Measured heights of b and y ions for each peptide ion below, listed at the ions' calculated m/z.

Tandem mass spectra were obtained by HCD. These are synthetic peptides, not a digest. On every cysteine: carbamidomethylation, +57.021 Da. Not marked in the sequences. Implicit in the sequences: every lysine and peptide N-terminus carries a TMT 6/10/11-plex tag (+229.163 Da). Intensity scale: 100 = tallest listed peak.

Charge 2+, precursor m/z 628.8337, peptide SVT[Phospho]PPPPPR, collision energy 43
m/z=175.119 | height=38.0 | assignment=y1; m/z=272.172 | height=11.0 | assignment=y2; m/z=317.202 | height=50.0 | assignment=b1;
m/z=330.695 | height=2.0 | assignment=y6^2+; m/z=369.224 | height=17.0 | assignment=y3; m/z=416.271 | height=24.0 | assignment=b2;
m/z=466.277 | height=42.0 | assignment=y4; m/z=563.330 | height=33.0 | assignment=y5; m/z=597.285 | height=4.0 | assignment=b3;
m/z=660.383 | height=100.0 | assignment=y6; m/z=694.337 | height=2.0 | assignment=b4

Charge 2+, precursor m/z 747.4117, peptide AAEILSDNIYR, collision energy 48
m/z=175.119 | height=63.0 | assignment=y1; m/z=301.207 | height=48.0 | assignment=b1; m/z=338.182 | height=15.0 | assignment=y2;
m/z=372.244 | height=35.0 | assignment=b2; m/z=384.188 | height=2.0 | assignment=y6^2+; m/z=451.266 | height=6.0 | assignment=y3;
m/z=501.287 | height=100.0 | assignment=b3; m/z=565.309 | height=33.0 | assignment=y4; m/z=614.371 | height=46.0 | assignment=b4;
m/z=680.336 | height=2.0 | assignment=y5; m/z=727.455 | height=10.0 | assignment=b5; m/z=767.368 | height=2.0 | assignment=y6;
m/z=814.487 | height=2.0 | assignment=b6; m/z=880.452 | height=2.0 | assignment=y7; m/z=929.514 | height=11.0 | assignment=b7;
m/z=993.536 | height=2.0 | assignment=y8; m/z=1043.557 | height=2.0 | assignment=b8; m/z=1193.616 | height=1.0 | assignment=y10

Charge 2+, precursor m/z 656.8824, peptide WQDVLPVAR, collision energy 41
m/z=175.119 | height=58.0 | assignment=y1; m/z=246.156 | height=8.0 | assignment=y2; m/z=345.224 | height=2.0 | assignment=y3;
m/z=416.250 | height=19.0 | assignment=b1; m/z=442.277 | height=27.0 | assignment=y4; m/z=544.308 | height=11.0 | assignment=b2;
m/z=555.361 | height=10.0 | assignment=y5; m/z=654.430 | height=56.0 | assignment=y6; m/z=659.335 | height=100.0 | assignment=b3;
m/z=758.403 | height=56.0 | assignment=b4; m/z=769.457 | height=12.0 | assignment=y7; m/z=871.488 | height=44.0 | assignment=b5;
m/z=897.515 | height=19.0 | assignment=y8; m/z=968.540 | height=3.0 | assignment=b6; m/z=1067.609 | height=3.0 | assignment=b7

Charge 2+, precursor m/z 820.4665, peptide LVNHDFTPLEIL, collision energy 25
m/z=245.186 | height=2.0 | assignment=y2; m/z=478.264 | height=3.0 | assignment=b6^2+; m/z=528.787 | height=15.0 | assignment=b7^2+;
m/z=556.366 | height=1.0 | assignment=b3; m/z=577.314 | height=3.0 | assignment=b8^2+; m/z=584.365 | height=14.0 | assignment=y5;
m/z=633.856 | height=15.0 | assignment=b9^2+; m/z=685.413 | height=2.0 | assignment=y6; m/z=693.424 | height=2.0 | assignment=b4;
m/z=698.377 | height=100.0 | assignment=b10^2+; m/z=754.919 | height=40.0 | assignment=b11^2+; m/z=808.451 | height=3.0 | assignment=b5;
m/z=955.520 | height=6.0 | assignment=b6; m/z=1056.568 | height=26.0 | assignment=b7; m/z=1266.704 | height=1.0 | assignment=b9;
m/z=1395.747 | height=2.0 | assignment=b10

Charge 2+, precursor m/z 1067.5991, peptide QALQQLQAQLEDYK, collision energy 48
m/z=358.229 | height=100.0 | assignment=b1; m/z=376.276 | height=20.0 | assignment=y1; m/z=429.266 | height=78.0 | assignment=b2;
m/z=539.339 | height=25.0 | assignment=y2; m/z=542.350 | height=34.0 | assignment=b3; m/z=654.366 | height=3.0 | assignment=y3;
m/z=670.409 | height=23.0 | assignment=b4; m/z=783.409 | height=2.0 | assignment=y4; m/z=798.467 | height=12.0 | assignment=b5;
m/z=896.493 | height=1.0 | assignment=y5; m/z=911.551 | height=3.0 | assignment=b6; m/z=1039.610 | height=1.0 | assignment=b7

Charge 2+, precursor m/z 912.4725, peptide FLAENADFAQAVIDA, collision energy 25
m/z=205.082 | height=12.5 | assignment=y2; m/z=318.166 | height=25.0 | assignment=y3; m/z=417.234 | height=6.2 | assignment=y4;
m/z=490.323 | height=6.2 | assignment=b2; m/z=561.360 | height=12.5 | assignment=b3; m/z=690.402 | height=18.7 | assignment=b4;
m/z=804.445 | height=12.5 | assignment=b5; m/z=875.482 | height=25.0 | assignment=b6; m/z=990.509 | height=100.0 | assignment=b7;
m/z=1137.578 | height=50.0 | assignment=b8; m/z=1208.615 | height=62.5 | assignment=b9; m/z=1336.673 | height=25.0 | assignment=b10;
m/z=1407.711 | height=31.2 | assignment=b11; m/z=1506.779 | height=18.7 | assignment=b12

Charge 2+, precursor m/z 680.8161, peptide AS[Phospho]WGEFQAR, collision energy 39
m/z=175.119 | height=100.0 | assignment=y1; m/z=246.156 | height=17.0 | assignment=y2; m/z=301.207 | height=64.0 | assignment=b1;
m/z=374.215 | height=11.0 | assignment=y3; m/z=468.206 | height=3.0 | assignment=b2; m/z=521.283 | height=49.0 | assignment=y4;
m/z=650.326 | height=5.0 | assignment=y5; m/z=707.347 | height=23.0 | assignment=y6; m/z=711.306 | height=4.0 | assignment=b4;
m/z=840.349 | height=8.0 | assignment=b5; m/z=893.426 | height=21.0 | assignment=y7; m/z=987.417 | height=2.0 | assignment=b6